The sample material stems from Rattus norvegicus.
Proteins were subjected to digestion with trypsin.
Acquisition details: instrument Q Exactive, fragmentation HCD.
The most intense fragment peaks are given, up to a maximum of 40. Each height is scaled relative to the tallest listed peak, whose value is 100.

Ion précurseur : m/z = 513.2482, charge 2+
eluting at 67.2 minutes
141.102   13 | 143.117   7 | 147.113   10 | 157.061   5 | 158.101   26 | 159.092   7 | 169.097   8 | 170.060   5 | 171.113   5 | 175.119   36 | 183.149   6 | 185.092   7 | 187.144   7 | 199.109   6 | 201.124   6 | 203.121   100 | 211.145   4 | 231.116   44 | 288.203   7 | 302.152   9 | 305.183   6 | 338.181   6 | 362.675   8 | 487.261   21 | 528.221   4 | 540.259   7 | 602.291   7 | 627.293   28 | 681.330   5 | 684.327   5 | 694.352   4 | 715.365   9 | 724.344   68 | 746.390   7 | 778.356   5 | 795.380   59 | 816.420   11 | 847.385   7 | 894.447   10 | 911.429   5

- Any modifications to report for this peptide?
  Modifications to report: none.

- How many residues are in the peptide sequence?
  Residue count: 9.

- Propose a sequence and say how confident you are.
  MVAPSMAYR, probability 99%

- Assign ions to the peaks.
  m/z 141.102: internal AP-CO
m/z 143.117: internal VA-CO
m/z 169.097: internal AP
m/z 171.113: internal VA
m/z 175.119: y1
m/z 185.092: internal PS
m/z 203.121: a2
m/z 231.116: b2
m/z 302.152: b3
m/z 338.181: y2
m/z 362.675: y6^2
m/z 540.259: y4
m/z 627.293: y5
m/z 724.344: y6
m/z 778.356: y7-NH3
m/z 795.380: y7
m/z 894.447: y8